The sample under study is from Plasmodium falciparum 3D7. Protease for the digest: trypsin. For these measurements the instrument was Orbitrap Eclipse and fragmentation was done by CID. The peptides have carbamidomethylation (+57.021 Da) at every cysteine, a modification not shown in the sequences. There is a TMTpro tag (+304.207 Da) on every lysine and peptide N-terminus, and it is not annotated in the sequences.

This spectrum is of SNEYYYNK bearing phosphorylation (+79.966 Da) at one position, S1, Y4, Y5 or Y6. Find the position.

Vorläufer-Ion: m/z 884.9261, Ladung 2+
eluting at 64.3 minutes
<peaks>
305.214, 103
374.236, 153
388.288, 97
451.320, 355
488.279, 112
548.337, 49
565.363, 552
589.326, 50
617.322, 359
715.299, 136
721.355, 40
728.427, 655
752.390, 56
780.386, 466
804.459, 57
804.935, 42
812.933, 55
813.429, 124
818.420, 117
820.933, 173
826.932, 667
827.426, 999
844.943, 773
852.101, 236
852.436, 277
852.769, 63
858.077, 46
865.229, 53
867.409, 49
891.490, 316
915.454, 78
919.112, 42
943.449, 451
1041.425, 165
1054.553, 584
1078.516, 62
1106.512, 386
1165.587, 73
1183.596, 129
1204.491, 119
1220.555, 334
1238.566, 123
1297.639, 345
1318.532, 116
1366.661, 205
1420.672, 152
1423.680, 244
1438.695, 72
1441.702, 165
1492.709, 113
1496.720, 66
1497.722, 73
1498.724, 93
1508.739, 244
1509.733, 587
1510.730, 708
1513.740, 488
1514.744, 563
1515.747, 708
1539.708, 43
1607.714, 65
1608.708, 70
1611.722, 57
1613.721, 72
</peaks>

Supporting ion data: b3 at 715.299, y5 at 1054.553 and y7 at 1297.639. Fit: S1, not Y4. y4 at 891.490, y5 at 1054.553 and y7 at 1297.639 can be matched with the modification on S1, but not with it on Y5. The signal assigned to y3 at 728.427, y5 at 1054.553 and y7 at 1297.639 is compatible with S1 and not with Y6. The site is S1: S(ph)NEYYYNK.

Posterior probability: 99%
Peak annotations: y1 = 451.320, y2 = 565.363, y3 = 728.427, y4 = 891.490, y5 = 1054.553, y6 = 1183.596, y7 = 1297.639, b3 = 715.299, b5 = 1041.425, b6 = 1204.491, b7 = 1318.532, y2-NH3 = 548.337, y6-H2O = 1165.587, b2-H3PO4 = 488.279, b3-H3PO4 = 617.322, b4-H3PO4 = 780.386, b5-H3PO4 = 943.449, b6-H3PO4 = 1106.512, b7-H3PO4 = 1220.555, tag ion = 305.214